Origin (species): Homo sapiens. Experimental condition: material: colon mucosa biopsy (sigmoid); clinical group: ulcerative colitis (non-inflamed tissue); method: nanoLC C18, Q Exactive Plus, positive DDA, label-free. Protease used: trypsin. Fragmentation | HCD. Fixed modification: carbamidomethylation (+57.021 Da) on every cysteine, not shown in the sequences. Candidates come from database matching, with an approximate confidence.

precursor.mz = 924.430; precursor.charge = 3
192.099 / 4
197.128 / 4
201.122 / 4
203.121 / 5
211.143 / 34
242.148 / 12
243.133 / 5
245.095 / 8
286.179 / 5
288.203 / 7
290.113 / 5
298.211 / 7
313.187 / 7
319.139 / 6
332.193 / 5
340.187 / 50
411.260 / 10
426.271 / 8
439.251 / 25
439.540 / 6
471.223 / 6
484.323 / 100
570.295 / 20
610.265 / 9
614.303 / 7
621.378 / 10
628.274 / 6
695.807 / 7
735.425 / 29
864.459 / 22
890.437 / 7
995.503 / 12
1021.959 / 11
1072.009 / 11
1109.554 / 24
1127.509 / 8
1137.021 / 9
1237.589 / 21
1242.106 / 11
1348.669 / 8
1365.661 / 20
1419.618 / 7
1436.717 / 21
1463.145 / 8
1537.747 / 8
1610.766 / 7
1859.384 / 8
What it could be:
* SAMPIEVMMNETAQQNMENHPVIR picked at isotope +1, good
Share of listed intensity explained: 71%
Backbone bonds with an ion: 13 of 23
Taxon: Homo sapiens
Residues the ladder does not order: S1-M3, P4-V7, M8-E11, P21-V22, I23-R24
Fragment matches: 197.128 PV internal; 211.143 PI internal; 243.133 IE internal; 288.203 y2; 290.113 b3; 340.187 PIE internal; 439.251 PIEV internal; 471.223 MPIE internal; 484.323 y4; 570.295 PIEVM internal; 621.378 y5; 735.425 y6; 864.459 y7; 995.503 y8; 1021.959 y17^2; 1109.554 y9; 1127.509 y19-NH3^2; 1237.589 y10; 1348.669 y11-NH3; 1365.661 y11; 1436.717 y12; 1537.747 y13